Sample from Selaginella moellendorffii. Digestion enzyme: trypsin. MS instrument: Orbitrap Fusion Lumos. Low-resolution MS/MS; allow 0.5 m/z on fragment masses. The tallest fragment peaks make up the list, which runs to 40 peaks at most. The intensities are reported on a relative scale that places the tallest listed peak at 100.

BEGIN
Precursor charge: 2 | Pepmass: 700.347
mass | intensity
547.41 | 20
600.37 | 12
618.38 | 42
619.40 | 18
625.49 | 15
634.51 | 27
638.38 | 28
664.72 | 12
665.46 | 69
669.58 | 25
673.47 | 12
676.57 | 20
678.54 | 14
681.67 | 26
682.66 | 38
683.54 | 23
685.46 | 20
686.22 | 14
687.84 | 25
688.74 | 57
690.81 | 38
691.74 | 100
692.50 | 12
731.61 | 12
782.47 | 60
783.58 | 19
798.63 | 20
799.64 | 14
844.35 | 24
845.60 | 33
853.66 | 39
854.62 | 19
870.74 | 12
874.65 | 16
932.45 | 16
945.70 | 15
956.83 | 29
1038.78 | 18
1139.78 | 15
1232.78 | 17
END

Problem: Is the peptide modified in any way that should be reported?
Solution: No, nothing to report.

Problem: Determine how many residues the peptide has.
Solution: The peptide is 13 residues long.

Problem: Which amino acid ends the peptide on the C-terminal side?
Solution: Asparagine (N)

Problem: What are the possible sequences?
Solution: YKVDYIAGGATQN - firm

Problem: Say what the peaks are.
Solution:
  547.41 y6
  618.38 y7
  731.61 y8
  669.58 b5
  782.47 b6
  853.66 b7
  1038.78 b10
  1139.78 b11
  600.37 y7-H2O
  691.74 precursor-H2O^2
  619.40 y7 13C
  783.58 b6 13C
  854.62 b7 13C

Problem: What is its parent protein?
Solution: Adenosine kinase (SELMODRAFT_438384, D8QXK0), residues 58 to 70; the same sequence is also encoded elsewhere (other genes: 1).